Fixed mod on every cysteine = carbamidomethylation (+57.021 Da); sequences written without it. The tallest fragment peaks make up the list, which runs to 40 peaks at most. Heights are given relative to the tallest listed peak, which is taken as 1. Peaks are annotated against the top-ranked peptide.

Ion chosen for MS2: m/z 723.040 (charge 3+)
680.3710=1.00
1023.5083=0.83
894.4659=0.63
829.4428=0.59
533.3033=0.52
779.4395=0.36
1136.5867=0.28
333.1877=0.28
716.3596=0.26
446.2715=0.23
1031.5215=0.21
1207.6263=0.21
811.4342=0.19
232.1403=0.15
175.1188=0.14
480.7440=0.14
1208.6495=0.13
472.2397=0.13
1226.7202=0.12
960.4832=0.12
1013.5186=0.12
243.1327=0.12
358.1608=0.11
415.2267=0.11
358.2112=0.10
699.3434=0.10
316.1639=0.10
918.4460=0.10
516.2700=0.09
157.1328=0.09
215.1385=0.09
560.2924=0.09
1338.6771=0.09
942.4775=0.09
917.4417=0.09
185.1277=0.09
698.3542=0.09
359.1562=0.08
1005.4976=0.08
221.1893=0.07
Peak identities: 175.1188 is y1+ +R, 232.1403 is y2+ +G, 333.1877 is y3+ +T, 446.2715 is y4+ +I, 533.3033 is y5+ +S, 680.3710 is y6+ +F, 779.4395 is y7+ +V, 894.4659 is y8+ +D, 1023.5083 is y9+ +E, 1136.5867 is y10+ +I, 1207.6263 is y11+ +A, 1338.6771 is y12+ +M, 359.1562 is b3+ +QTE, 472.2397 is b4+ +L, 716.3596 is b6+ +PF, 829.4428 is b7+ +L, 960.4832 is b8+ +M, 1031.5215 is b9+ +A, 316.1639 is y3-NH3+, 1005.4976 is y9-H2O+, 560.2924 is y10-NH3++, 698.3542 is b6-H2O+, 811.4342 is b7-H2O+, 942.4775 is b8-H2O+, 1013.5186 is b9-H2O+, 157.1328 is internal-AI-CO, 185.1277 is internal-AI, 215.1385 is internal-IT, 243.1327 is internal-EL, 358.1608 is internal-IED, 358.2112 is internal-LPF
Candidate peptides:
  QTELPFLMAIEDVFSITGR: very high
Elemental formula: C98H155N23O30S
Explained intensity: 89%
Backbone bonds with an ion: 15 of 18
Neutral mass: 2166.098 Da
Order not fixed by the main ion series: Q1-E3, P5-F6

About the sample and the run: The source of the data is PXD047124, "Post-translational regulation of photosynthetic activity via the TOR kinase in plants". The sample is from Nicotiana benthamiana. Sample conditions: material: leaf; treatment: biotin labelling; time: 30 min; extract: streptavidin enrichment of biotinylated proteins. Digestion: trypsin. Instrument: Q Exactive; fragmentation: HCD.